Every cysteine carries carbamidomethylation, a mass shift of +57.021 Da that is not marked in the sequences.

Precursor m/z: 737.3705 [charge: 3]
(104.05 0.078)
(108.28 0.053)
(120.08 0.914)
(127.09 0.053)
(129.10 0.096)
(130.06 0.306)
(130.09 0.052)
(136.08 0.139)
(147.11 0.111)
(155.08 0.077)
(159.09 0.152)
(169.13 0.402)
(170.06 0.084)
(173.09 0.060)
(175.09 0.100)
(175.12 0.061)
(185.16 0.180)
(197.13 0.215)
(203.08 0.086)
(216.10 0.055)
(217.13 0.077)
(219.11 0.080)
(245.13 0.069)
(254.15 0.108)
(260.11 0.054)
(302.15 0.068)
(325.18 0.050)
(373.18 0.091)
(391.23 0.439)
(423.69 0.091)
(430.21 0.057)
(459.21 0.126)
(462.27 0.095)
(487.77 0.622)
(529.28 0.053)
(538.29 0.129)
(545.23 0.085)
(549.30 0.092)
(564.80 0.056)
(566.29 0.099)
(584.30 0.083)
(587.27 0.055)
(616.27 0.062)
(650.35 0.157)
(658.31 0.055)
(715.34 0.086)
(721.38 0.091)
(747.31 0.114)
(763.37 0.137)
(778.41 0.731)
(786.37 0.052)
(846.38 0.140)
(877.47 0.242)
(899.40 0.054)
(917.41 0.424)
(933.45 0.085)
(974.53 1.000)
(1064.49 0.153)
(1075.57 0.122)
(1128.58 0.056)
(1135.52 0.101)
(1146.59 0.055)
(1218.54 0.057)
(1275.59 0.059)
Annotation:
- y10, 974.53
- F immonium, 120.08
- y8, 778.41
- y10(2+), 487.77
- y3, 391.23
- b9, 917.41
- internal PV-CO, 169.13
- y9, 877.47
- internal PV, 197.13
- y6, 650.35
- b10, 1064.49
- b8, 846.38
- y11(2+), 538.29
- y11, 1075.57
- b7, 747.31
- y1, 147.11
- internal PVG, 254.15
- b11, 1135.52
- a2, 175.09
- y1-H2O, 129.10
- y4, 462.27
- y5, 549.30
- internal PFQ, 373.18
- y7, 721.38
- b2, 203.08
- internal AF, 219.11
- M immonium, 104.05
- internal PF-CO, 217.13
- internal GP, 155.08
- internal PF, 245.13
- internal GPF, 302.15
- internal AT, 173.09
- b12-H2O, 1218.54
- internal GPFQ, 430.21
- y12-H2O(2+), 564.80
- internal PFQDVA, 658.31
- b9-H2O, 899.40
- b3, 260.11
- y11-H2O(2+), 529.28
- internal GP-CO, 127.09
- y1-NH3, 130.09
- internal PVGA, 325.18
Candidate peptides: {"MAGPFQDVAFATPVGATSAPFK": "almost certain"}
Chemical formula: C102H152N24O29S
Monoisotopic mass: 2209.0878 Da
Bond coverage: 16 of 21
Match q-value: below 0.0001
Organism: Marchantia polymorpha
Measured neutral mass: 2209.090 Da

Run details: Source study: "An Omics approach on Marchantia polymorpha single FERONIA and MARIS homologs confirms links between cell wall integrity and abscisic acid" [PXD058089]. The sample derives from Marchantia polymorpha. Recorded for this sample: run type: fraction series; material: thallus with rhizoids; pooled conditions: Tak-1, Tak-2, Mpfer-1, Mpmri-1; extract: strong cation exchange fractionation; fraction: SCX fraction 8. Peptides were produced with trypsin as the protease. Precursors were fragmented using HCD; instrument: Q Exactive Plus.